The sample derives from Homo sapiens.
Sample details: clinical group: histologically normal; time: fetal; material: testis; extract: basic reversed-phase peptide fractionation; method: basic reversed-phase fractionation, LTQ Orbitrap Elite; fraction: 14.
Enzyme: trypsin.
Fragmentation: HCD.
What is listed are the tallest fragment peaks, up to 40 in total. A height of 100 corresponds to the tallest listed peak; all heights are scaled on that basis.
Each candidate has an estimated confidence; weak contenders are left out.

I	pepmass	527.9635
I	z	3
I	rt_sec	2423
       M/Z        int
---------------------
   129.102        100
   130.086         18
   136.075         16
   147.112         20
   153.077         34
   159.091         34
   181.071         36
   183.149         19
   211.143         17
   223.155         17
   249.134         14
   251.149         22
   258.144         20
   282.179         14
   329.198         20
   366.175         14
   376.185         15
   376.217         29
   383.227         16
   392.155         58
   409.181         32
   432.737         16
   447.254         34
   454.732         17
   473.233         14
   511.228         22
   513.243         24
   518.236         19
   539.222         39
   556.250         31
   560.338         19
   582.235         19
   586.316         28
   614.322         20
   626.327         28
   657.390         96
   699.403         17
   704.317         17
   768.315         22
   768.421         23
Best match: [Carbamyl]-HLDFLKQPLATQK
Assignment confidence: 95%
Formula: C72H116N20O20
Monoisotopic mass: 1580.8675 Da
Error: +0.8 ppm
Matched intensity: 57%
Backbone bonds with an ion: 8 of 12
Protein match: Microtubule-associated protein 1B (MAP1B, P46821)
Location: 507-519
Species: Homo sapiens
Precursor neutral mass: 1580.869 Da
Fragment matches: 129.102 [y1-H2O], 130.086 [y1-NH3], 147.112 [y1], 153.077 [a1], 181.071 [b1], 183.149 [PL-CO internal], 211.143 [PL internal], 258.144 [y2-NH3], 282.179 [PLA internal], 329.198 [y6²⁺], 376.185 [LDF internal], 376.217 [y3], 383.227 [PLAT internal], 409.181 [b3], 447.254 [y4], 454.732 [b7-NH3²⁺], 556.250 [b4], 560.338 [y5], 657.390 [y6], 768.421 [y7-NH3]